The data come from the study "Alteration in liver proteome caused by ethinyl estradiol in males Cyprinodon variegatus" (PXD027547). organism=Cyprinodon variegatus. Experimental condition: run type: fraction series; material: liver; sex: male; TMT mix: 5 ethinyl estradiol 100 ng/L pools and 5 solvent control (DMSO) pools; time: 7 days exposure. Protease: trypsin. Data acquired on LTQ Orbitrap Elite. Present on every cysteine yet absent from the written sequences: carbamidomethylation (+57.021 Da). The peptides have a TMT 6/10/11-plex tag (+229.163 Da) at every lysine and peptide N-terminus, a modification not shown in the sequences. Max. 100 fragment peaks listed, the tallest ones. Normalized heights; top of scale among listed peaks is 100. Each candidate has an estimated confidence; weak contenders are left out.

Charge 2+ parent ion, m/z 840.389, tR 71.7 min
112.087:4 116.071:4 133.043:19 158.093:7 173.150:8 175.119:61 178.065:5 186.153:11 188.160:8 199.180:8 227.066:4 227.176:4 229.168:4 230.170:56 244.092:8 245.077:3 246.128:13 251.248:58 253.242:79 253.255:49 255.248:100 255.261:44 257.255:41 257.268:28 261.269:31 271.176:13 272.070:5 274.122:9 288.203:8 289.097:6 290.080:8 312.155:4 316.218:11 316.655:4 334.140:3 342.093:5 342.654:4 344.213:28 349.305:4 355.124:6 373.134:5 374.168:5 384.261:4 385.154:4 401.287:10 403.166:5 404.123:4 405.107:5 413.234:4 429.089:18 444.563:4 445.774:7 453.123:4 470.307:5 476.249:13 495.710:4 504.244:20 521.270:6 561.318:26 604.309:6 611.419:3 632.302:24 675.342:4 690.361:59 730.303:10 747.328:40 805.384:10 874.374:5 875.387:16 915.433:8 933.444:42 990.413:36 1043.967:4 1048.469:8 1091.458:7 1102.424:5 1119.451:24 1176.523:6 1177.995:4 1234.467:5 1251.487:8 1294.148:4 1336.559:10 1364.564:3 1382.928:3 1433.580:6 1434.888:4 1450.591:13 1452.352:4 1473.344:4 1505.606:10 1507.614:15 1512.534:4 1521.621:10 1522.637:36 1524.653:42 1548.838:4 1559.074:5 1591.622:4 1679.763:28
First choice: NCQDQDECLIR
Assignment confidence: 0.99
Molecular formula: C63[13C]4H111N20[15N]O25S2 | Calculated monoisotopic mass: 1678.7606 Da | Bonds covered: 10 of 10 | Organism: Cyprinodon variegatus | Measured neutral mass: 1678.763 Da | Order not fixed by the main ion series: none
Ion assignments: y1 at 175.12, y2 at 288.20, y3 at 401.29, y4 at 561.32, y5 at 690.36, y6 at 805.38, y7 at 933.44, y8 at 1048.47, y9 at 1176.52, y10 at 1336.56, b1 at 344.21, b2 at 504.24, b3 at 632.30, b4 at 747.33, b5 at 875.39, b6 at 990.41, b7 at 1119.45, y1-NH3 at 158.09, y2-NH3 at 271.18, y3-NH3 at 384.26, y7-H2O at 915.43, b4-NH3 at 730.30, b7-NH3 at 1102.42, a1 at 316.22, a2 at 476.25, a3 at 604.31, a7 at 1091.46, parent at 1679.76, internal-QDE-H2O at 355.12, internal-QDE at 373.13, internal-ECL-H2O at 385.15, internal-ECL at 403.17, internal-CQD at 404.12, internal-DEC at 405.11, imm R-NH3 at 112.09, imm C(cam) at 133.04, intact tag at 230.17